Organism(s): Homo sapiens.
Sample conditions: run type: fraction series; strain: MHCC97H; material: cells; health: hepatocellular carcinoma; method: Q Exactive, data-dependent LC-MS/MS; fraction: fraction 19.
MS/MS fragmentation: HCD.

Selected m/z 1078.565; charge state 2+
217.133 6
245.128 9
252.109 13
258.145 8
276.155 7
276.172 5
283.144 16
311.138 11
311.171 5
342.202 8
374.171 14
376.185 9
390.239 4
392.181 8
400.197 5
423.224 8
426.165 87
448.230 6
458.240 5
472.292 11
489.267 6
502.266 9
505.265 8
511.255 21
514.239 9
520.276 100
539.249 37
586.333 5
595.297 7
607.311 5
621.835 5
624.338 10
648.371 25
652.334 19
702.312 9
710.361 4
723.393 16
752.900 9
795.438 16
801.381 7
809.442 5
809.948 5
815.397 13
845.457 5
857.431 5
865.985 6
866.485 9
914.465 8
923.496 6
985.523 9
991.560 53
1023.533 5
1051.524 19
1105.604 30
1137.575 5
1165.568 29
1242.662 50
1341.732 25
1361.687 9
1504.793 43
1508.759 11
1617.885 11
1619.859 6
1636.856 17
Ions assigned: y2 (276.155), y3 (423.224), y4 (520.276), y5 (648.371), y6 (795.438), y8 (991.560), y9 (1105.604), y10 (1242.662), y10++ (621.835), y11 (1341.732), y12 (1504.793), y12++ (752.900), y13 (1617.885), y13++ (809.442), y14++ (865.985), y15++ (923.496), b2 (311.138), b3 (426.165), b4 (539.249), b5 (652.334), b6 (815.397), b7 (914.465), b8 (1051.524), b9 (1165.568), b11 (1361.687), b12 (1508.759), b13 (1636.856), y2-H2O (258.145), y4-H2O (502.266), a2 (283.144), a4 (511.255), a5 (624.338), a8 (1023.533), a9 (1137.575), int(PF-CO) (217.133), int(PF) (245.128), int(HN) (252.109), int(FK) (276.172), int(NPV) (311.171), int(DLI) (342.202), int(PFE) (374.171), int(FDL) (376.185), int(LIY) (390.239), int(YVH) (400.197), int(VHNP) (448.230), int(NPVF) (458.240), int(PVFK) (472.292), int(FDLI) (489.267), int(DLIY) (505.265), int(YVHN) (514.239), y13++ iso1 (809.948), y14++ iso1 (866.485)
Best match: YFDLIYVHNPVFKPFEK (secure)
Modifications: none | Elemental formula: C108H150N22O25 | Monoisotopic mass: 2155.1142 Da | Intensity explained: 91% | Backbone bonds with an ion: 13 of 16 | Protein: Hepatocyte growth factor receptor (MET, P08581) | Protein positions: 830-846 | Neutral mass: 2155.115 Da